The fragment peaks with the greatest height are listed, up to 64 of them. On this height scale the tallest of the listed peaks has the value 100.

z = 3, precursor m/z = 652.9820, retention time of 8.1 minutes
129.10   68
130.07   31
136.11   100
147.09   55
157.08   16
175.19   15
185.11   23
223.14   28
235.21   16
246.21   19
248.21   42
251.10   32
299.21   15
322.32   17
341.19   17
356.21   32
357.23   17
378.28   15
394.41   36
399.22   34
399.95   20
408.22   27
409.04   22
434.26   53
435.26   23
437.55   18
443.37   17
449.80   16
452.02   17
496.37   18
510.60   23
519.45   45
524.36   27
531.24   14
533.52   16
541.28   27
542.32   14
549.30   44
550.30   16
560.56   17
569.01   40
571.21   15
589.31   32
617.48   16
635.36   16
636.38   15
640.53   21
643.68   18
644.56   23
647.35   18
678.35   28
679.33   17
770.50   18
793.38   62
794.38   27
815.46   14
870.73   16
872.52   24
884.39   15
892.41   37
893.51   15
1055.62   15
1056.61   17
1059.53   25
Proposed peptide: AQRPAKYSYVDEN[+0.9840]GETK
Confidence: 0.95
Calculated mass: 1955.9225 Da
Mass error: +0.9 ppm
Explained intensity: 47%
Cleavages seen: 11 of 16
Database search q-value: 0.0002
Species: Escherichia coli
Neutral mass: 1955.924 Da
Residues the ladder does not order: A1-R3, P4-A5, K6-Y7, G14-E15
Labelled peaks:
- y1-H2O, 129.10
- imm. Y, 136.11
- y1, 147.09
- y2, 248.21
- b3, 356.21
- b7++, 408.22
- y4, 434.26
- b8++, 452.02
- b5, 524.36
- y5-H2O, 531.24
- b9++, 533.52
- y5, 549.30
- y5 iso1, 550.30
- b6-NH3, 635.36
- b11++, 640.53
- precursor-H2O+++, 647.35
- y6, 678.35
- y7, 793.38
- y7 iso1, 794.38
- b7, 815.46
- y8, 892.41
- y8 iso1, 893.51
- y9, 1055.62

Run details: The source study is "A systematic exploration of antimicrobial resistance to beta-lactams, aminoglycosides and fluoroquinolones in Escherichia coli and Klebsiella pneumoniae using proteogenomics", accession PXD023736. This sample is of Escherichia coli origin. Clinical Escherichia coli and Klebsiella pneumoniae isolates were profiled by whole genome sequencing, broth microdilution susceptibility testing and shotgun proteomics to see which antimicrobial resistance proteins can be detected by LC-MS/MS and explain resistance to beta-lactams, aminoglycosides and fluoroquinolones. Protein abundances, including porins, were compared between resistant and susceptible isolates. Sample details: material: cell pellet; medium: Mueller-Hinton II broth; time: overnight culture. The digestion used trypsin. Run on Orbitrap Fusion Lumos, fragmented with HCD. Fragments were measured at unit resolution, so match them within 0.5 m/z.